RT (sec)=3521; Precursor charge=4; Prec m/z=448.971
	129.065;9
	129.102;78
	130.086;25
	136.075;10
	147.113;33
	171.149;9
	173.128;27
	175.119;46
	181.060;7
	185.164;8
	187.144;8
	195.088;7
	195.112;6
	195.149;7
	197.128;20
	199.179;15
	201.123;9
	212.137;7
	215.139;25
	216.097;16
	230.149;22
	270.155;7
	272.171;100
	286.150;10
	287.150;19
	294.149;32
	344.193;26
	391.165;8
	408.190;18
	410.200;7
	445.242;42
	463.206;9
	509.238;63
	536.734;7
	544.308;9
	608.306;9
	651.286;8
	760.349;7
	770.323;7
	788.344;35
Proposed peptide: FREW[Dioxidation]HHFLVTNM[Oxidation]K
Estimated confidence: 0.85
Observed mass: 1791.855 Da
Order not shown by the fragments: F1-W4
Fragment annotation: y(1)-H2O = 129.102 | y(1)-NH3 = 130.086 | y(1) = 147.113 | y(2)-CH4SO = 230.149 | b(2)-NH3 = 287.150 | y(2) = 294.149 | y(3)-CH4SO = 344.193 | y(3)-NH3 = 391.165 | y(3) = 408.190 | y(4)-CH4SO = 445.242 | b(6)++ = 463.206 | y(4) = 509.238 | b(7)++ = 536.734 | y(5)-CH4SO = 544.308 | y(5) = 608.306 | b(4) = 651.286 | a(5) = 760.349 | b(5) = 788.344

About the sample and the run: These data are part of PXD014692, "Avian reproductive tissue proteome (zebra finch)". The sample originates from Taeniopygia guttata. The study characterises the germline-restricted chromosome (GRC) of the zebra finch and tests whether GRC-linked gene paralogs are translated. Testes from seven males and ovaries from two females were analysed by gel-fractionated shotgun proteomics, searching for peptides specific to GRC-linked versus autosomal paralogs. Sample conditions: run type: fraction series; extract: RIPA buffer protein extract, SDS-PAGE in-gel tryptic digest. Proteins were cut into peptides with trypsin. Fragmentation by HCD; spectra measured on Q Exactive.